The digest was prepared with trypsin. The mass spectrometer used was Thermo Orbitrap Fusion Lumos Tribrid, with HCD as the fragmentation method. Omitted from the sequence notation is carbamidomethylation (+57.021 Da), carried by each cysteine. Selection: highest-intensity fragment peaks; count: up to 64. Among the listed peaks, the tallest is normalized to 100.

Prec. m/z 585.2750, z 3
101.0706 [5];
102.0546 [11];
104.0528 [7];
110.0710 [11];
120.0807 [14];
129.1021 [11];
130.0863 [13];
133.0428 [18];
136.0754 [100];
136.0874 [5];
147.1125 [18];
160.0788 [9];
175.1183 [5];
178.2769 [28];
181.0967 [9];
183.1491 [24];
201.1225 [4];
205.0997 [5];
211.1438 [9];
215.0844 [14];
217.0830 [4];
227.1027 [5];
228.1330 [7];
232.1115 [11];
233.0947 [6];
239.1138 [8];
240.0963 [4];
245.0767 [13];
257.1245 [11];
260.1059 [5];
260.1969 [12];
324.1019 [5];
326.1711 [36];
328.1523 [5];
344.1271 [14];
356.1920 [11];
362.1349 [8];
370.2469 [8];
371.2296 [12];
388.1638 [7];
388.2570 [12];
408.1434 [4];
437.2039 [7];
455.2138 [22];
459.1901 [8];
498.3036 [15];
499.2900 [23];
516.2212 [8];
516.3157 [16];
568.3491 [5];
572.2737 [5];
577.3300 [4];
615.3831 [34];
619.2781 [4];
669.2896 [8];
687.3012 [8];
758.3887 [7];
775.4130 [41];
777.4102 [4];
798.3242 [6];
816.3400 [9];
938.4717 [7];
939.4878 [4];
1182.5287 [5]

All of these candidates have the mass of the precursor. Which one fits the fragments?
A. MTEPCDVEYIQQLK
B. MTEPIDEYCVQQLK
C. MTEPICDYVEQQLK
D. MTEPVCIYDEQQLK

Candidate B, MTEPIDEYCVQQLK.

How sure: 99%
Matched peaks:
101.0706: Q immonium
102.0546: E immonium
104.0528: M immonium
129.1021: y1-H2O
130.0863: y1-NH3
133.0428: C(cam) immonium
136.0754: Y immonium
147.1125: y1
183.1491: int. PI-CO
205.0997: a2
211.1438: int. PI
215.0844: b2-H2O
217.0830: int. DE-CO
227.1027: int. EP
228.1330: int. VQ
232.1115: int. CV-CO
233.0947: b2
245.0767: int. DE
257.1245: int. QQ
260.1059: int. CV
260.1969: y2
324.1019: int. YC
326.1711: int. PID
328.1523: int. TEP
344.1271: b3-H2O
356.1920: int. VQQ
362.1349: b3
370.2469: y3-H2O
371.2296: y3-NH3
388.1638: int. CVQ
388.2570: y3
455.2138: int. EPID
459.1901: b4
498.3036: y4-H2O
499.2900: y4-NH3
516.2212: int. CVQQ
516.3157: y4
572.2737: b5
615.3831: y5
669.2896: b6-H2O
687.3012: b6
758.3887: y6-NH3
775.4130: y6
798.3242: b7-H2O
816.3400: b7
938.4717: y7
1182.5287: y9